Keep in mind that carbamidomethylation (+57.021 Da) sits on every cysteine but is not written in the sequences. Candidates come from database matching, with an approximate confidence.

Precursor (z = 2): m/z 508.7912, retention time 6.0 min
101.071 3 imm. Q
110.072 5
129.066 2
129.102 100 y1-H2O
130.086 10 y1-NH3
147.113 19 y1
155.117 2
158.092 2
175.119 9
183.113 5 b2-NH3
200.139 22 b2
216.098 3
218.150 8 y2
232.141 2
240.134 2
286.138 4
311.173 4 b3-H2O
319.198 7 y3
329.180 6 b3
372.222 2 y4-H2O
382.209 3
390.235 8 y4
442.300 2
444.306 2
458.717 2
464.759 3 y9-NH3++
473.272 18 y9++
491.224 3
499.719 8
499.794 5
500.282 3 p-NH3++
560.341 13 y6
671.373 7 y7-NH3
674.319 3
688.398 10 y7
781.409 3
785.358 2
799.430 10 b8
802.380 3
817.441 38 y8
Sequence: AKEQGIATAK (high)
Modifications: none
Formula: C43H77N13O15
Calculated mass: 1015.5662 Da
Precursor error: +1.6 ppm
Intensity explained: 81%
Bond coverage: 8 of 9
Protein match: tRNA (guanine(9)-N(1))-methyltransferase (AXG93_1962s1330, A0A176WGK1)
Order not shown by the fragments: G5-I6

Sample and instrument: The origin of the sample is Marchantia polymorpha. enzyme=trypsin. Instrument: Q Exactive Plus; fragmentation: HCD.